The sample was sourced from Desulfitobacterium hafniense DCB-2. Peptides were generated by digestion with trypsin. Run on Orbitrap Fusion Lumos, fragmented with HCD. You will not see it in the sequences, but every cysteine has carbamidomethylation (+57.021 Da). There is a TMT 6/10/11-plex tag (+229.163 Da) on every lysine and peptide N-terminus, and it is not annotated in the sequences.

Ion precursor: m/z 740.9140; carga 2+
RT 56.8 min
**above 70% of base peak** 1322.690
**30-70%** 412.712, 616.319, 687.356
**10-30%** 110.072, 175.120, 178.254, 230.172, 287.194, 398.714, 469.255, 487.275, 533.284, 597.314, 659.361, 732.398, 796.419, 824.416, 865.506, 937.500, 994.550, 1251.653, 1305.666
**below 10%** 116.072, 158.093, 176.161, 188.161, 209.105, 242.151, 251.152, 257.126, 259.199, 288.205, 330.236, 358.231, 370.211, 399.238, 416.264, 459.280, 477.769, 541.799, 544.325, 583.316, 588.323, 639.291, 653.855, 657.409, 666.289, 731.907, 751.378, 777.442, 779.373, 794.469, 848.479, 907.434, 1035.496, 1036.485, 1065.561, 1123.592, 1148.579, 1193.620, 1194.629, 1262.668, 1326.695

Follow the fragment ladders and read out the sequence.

The precursor appears at m/z 740.9140 with charge 2+; its neutral mass is 1479.813 Da.

y ladder (C-terminus first), start = water + proton (19.018):
y1 175.120: +156.102 = R
y2 288.205: +113.085 = L/I
y3 416.264: +128.059 = Q
y4 544.325: +128.061 = Q
y5 657.409: +113.084 = L/I
y6 794.469: +137.060 = H
y7 865.506: +71.037 = A
y8 994.550: +129.044 = E
y9 1123.592: +129.042 = E
y10 1194.629: +71.037 = A
MH+ - last y ion: 286.19 = G with the terminal +229.16

b ions, from the N-terminus, starting at a proton (1.007):
b1 287.194: +286.187 = G with the terminal +229.16
b2 358.231: +71.037 = A
b3 487.275: +129.044 = E
b4 616.319: +129.044 = E
b5 687.356: +71.037 = A
b6 824.416: +137.060 = H
b7 937.500: +113.084 = L/I
b8 1065.561: +128.061 = Q
b9 1193.620: +128.059 = Q
Interval from the last b ion to the full peptide (MH+ less H2O): 269.19 = tentatively L/I + R, order unknown

With a calculated mass of 1479.800 Da, GAEEAHLQQIR is the matched peptide. These steps cannot tell L from I.

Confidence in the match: 0.99
Peak assignments: immonium H at 110.07; y1-NH3 at 158.09; y1 at 175.12; int AH at 209.11; whole tag at 230.17; int LQ at 242.15; int HL at 251.15; int QQ at 257.13; a1 at 259.20; b1 at 287.19; y2 at 288.21; a2 at 330.24; b2 at 358.23; int LQQ at 370.21; y3-NH3 at 399.24; b6++ at 412.71; y3 at 416.26; a3 at 459.28; b7++ at 469.26; b3 at 487.28; b8++ at 533.28; y4 at 544.33; a4 at 588.32; b9++ at 597.31; b4 at 616.32; b10++ at 653.86; y5 at 657.41; a5 at 659.36; b5 at 687.36; parent-H2O++ at 731.91; parent-NH3++ at 732.40; y6-NH3 at 777.44; y6 at 794.47; a6 at 796.42; b6 at 824.42; y7-NH3 at 848.48; y7 at 865.51; b7 at 937.50; y8 at 994.55; b8 at 1065.56; y9 at 1123.59; b9 at 1193.62; y10 at 1194.63